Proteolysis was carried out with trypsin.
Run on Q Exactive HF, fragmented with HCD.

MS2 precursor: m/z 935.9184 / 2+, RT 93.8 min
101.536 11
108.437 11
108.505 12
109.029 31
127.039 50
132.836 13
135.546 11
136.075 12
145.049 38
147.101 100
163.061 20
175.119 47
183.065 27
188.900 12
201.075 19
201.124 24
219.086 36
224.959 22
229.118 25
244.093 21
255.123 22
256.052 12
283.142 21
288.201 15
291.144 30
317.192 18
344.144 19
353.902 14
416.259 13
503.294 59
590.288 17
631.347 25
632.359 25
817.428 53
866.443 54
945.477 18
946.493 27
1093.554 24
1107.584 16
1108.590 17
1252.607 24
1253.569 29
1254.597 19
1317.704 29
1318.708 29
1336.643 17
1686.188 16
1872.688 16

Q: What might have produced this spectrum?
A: VEDQM[Oxidation]C[Carbamidomethyl]FQWQSQLR
Confidence in the match: 99%

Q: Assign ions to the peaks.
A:
175.119 y1
201.124 a2
229.118 b2
288.201 y2
344.144 b3
416.259 y3
503.294 y4
631.347 y5
817.428 y6
945.477 y7
1252.607 y9